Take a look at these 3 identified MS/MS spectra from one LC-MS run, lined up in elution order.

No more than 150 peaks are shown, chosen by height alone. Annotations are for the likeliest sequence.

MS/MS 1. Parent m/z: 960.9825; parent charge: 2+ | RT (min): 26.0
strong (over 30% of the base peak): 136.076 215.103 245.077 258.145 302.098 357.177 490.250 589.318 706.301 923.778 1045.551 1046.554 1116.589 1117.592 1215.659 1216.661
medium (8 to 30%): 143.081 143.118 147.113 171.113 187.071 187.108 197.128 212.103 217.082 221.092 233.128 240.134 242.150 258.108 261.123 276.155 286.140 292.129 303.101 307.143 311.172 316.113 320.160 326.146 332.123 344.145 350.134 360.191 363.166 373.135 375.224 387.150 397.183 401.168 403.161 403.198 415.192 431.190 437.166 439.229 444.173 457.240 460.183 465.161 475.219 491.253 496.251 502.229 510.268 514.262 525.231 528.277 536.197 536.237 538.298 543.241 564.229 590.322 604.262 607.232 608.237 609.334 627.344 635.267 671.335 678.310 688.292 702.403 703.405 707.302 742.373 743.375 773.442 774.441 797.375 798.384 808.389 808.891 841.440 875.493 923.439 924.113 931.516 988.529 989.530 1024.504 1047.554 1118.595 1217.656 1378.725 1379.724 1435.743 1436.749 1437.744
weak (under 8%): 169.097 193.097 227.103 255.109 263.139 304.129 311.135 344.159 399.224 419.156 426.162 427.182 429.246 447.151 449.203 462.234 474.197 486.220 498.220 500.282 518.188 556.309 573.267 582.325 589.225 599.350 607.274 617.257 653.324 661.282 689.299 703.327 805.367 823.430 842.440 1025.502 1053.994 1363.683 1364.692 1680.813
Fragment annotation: 147.113 = y1 +K, 276.155 = y2 +E, 375.224 = y3 +V, 490.250 = y4 +D, 589.318 = y5 +V, 702.403 = y6 +L, 773.442 = y7 +A, 931.516 = y9 +GT, 988.529 = y10 +G, 1045.551 = y11 +G, 1116.589 = y12 +A, 1215.659 = y13 +V, 1378.725 = y14 +Y, 1435.743 = y15 +G, 143.081 = b2 +AA, 242.150 = b3 +V, 357.177 = b4 +D, 486.220 = b5 +E, 543.241 = b6 +G, 706.301 = b7 +Y, 805.367 = b8 +V, 258.145 = y2-H2O, 525.231 = b6-H2O, 688.292 = b7-H2O, 678.310 = a7, 143.118 = int AV-CO, 171.113 = int AV, 187.071 = int EG, 187.108 = int VD-CO, 193.097 = int GY-CO, 215.103 = int VD, 217.082 = int DE-CO, 221.092 = int GY, 245.077 = int DE, 263.139 = int YV, 286.140 = int AVD, 302.098 = int DEG, 320.160 = int GYV, 332.123 = int EGY-H2O, 344.145 = int VDE, 350.134 = int EGY, 399.224 = int ALVD, 401.168 = int VDEG, 449.203 = int EGYV, 465.161 = int DEGY, 136.076 = Y immonium, 303.101 = int DEG iso1, 491.253 = y4 iso1, 590.322 = y5 iso1, 689.299 = b7-H2O iso1, 703.405 = y6 iso1, 707.302 = b7 iso1, 774.441 = y7 iso1, 989.530 = y10 iso1, 1046.554 = y11 iso1, 1047.554 = y11 iso2, 1117.592 = y12 iso1, 1118.595 = y12 iso2, 1216.661 = y13 iso1, 1217.656 = y13 iso2, 1379.724 = y14 iso1, 1436.749 = y15 iso1, 1437.744 = y15 iso2
Peptide call: AAVDEGYVAGGGTALVDVEK - very high, 99%
Theoretical neutral mass: 1919.9476 Da

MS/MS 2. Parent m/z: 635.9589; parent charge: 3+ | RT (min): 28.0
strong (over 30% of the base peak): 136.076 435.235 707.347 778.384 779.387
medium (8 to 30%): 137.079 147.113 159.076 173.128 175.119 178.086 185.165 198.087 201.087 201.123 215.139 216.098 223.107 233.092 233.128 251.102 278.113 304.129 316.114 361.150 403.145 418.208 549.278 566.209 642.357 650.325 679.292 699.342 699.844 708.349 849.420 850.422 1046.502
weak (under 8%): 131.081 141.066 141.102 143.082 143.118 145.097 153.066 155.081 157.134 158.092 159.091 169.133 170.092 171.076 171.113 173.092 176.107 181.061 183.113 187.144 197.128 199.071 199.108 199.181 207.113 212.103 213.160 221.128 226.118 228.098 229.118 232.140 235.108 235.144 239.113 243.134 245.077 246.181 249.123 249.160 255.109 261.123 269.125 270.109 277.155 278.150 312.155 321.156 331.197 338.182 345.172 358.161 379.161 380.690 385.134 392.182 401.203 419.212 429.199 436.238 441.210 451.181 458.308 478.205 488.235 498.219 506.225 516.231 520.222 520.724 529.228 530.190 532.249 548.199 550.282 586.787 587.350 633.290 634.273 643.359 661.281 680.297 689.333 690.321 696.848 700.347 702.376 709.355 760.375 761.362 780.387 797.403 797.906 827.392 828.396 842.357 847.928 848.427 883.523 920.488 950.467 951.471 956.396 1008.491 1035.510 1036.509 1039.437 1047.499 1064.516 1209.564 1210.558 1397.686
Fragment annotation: 175.119 = y1 +R, 338.182 = y2 +Y, 435.235 = y3 +P, 549.278 = y4 +N, 650.325 = y5 +T, 707.347 = y6 +G, 778.384 = y7 +A, 849.420 = y8 +A, 950.467 = y9 +T, 1064.516 = y10 +N, 251.102 = b2 +YS, 451.181 = b4 +AE, 566.209 = b5 +D, 679.292 = b6 +I, 842.357 = b7 +Y, 956.396 = b8 +N, 158.092 = y1-NH3, 321.156 = y2-NH3, 418.208 = y3-NH3, 532.249 = y4-NH3, 689.333 = y6-H2O, 690.321 = y6-NH3, 345.172 = y6-H2O(2+), 760.375 = y7-H2O, 761.362 = y7-NH3, 380.690 = y7-H2O(2+), 1046.502 = y10-H2O, 1209.564 = y11-H2O, 1210.558 = y11-NH3, 233.092 = b2-H2O, 304.129 = b3-H2O, 548.199 = b5-H2O, 661.281 = b6-H2O, 1039.437 = b9-H2O, 223.107 = a2, 131.081 = int SA-CO, 141.066 = int SA-H2O, 143.082 = int AA, 145.097 = int TA-CO, 155.081 = int TA-H2O, 159.076 = int SA, 173.092 = int TA, 198.087 = int NT-H2O, 201.087 = int AE, 201.123 = int DI-CO, 212.103 = int NP, 216.098 = int NT, 229.118 = int DI, 233.128 = int PY-CO, 245.077 = int ED, 249.160 = int IY-CO, 261.123 = int PY, 277.155 = int IY, 278.113 = int YN, 316.114 = int AED, 358.161 = int EDI, 361.150 = int YNT-H2O, 379.161 = int YNT, 392.182 = int DIY, 403.145 = int SAED, 429.199 = int AEDI, 506.225 = int DIYN, 136.076 = Y immonium, 137.079 = Y immonium iso1, 419.212 = y3-NH3 iso1, 436.238 = y3 iso1, 550.282 = y4 iso1, 680.297 = b6 iso1, 708.349 = y6 iso1, 709.355 = y6 iso2, 779.387 = y7 iso1, 780.387 = y7 iso2, 850.422 = y8 iso1, 951.471 = y9 iso1, 1047.499 = y10-H2O iso1
Peptide call: YSAEDIYNTAAGTNPYR - very high, 99%
Theoretical neutral mass: 1904.8541 Da

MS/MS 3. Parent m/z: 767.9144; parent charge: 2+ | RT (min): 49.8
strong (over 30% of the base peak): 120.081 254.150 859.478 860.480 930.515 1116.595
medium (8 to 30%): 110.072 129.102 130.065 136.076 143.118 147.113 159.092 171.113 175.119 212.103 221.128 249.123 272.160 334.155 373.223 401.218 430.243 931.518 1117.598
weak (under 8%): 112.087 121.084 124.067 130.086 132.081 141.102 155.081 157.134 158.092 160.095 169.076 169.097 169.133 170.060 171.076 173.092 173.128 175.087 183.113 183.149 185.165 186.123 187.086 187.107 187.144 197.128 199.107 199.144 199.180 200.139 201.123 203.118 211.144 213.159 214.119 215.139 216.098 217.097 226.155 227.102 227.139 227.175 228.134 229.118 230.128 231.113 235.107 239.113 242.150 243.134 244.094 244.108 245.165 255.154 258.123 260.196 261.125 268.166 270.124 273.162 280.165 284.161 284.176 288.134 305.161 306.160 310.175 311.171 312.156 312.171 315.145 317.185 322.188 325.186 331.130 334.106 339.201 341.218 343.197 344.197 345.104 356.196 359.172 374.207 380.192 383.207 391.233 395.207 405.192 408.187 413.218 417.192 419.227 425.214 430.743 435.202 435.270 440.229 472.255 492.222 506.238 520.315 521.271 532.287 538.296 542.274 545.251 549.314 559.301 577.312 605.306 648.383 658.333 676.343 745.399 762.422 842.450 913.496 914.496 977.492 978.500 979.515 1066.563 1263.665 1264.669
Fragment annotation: 175.119 = y1 +R, 322.188 = y2 +F, 435.270 = y3 +I, 549.314 = y4 +N, 648.383 = y5 +V, 762.422 = y6 +N, 859.478 = y7 +P, 430.243 = y7(2+), 930.515 = y8 +A, 1116.595 = y9 +W, 1263.665 = y10 +F, 171.113 = b2 +GL, 272.160 = b3 +T, 419.227 = b4 +F, 605.306 = b5 +W, 676.343 = b6 +A, 158.092 = y1-NH3, 305.161 = y2-NH3, 532.287 = y4-NH3, 745.399 = y6-NH3, 842.450 = y7-NH3, 913.496 = y8-NH3, 254.150 = b3-H2O, 401.218 = b4-H2O, 658.333 = b6-H2O, 143.118 = a2, 391.233 = a4, 577.312 = a5, 141.102 = int AP-CO, 169.097 = int AP, 186.123 = int NV-CO, 187.144 = int LT-CO, 197.128 = int LT-H2O, 200.139 = int NI-CO, 212.103 = int PN, 214.119 = int NV, 215.139 = int LT, 221.128 = int TF-CO, 228.134 = int NI, 230.128 = int WA-CO, 231.113 = int TF-H2O, 249.123 = int TF, 258.123 = int WA, 306.160 = int FW-CO, 311.171 = int PNV, 334.155 = int FW, 405.192 = int FWA, 417.192 = int TFW-H2O, 425.214 = int PNVN, 435.202 = int TFW, 506.238 = int TFWA, 538.296 = int PNVNI, 112.087 = R-NH3 immonium, 120.081 = F immonium, 159.092 = W immonium, 121.084 = F immonium iso1, 160.095 = W immonium iso1, 255.154 = b3-H2O iso1, 273.162 = b3 iso1, 430.743 = y7(2+) iso1, 860.480 = y7 iso1, 914.496 = y8-NH3 iso1, 931.518 = y8 iso1, 1117.598 = y9 iso1, 1264.669 = y10 iso1
Peptide call: GLTFWAPNVNIFR - very high, 99%
Theoretical neutral mass: 1533.8092 Da

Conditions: Digestion was done with trypsin. MS2 spectra: HCD, acquired on Q Exactive.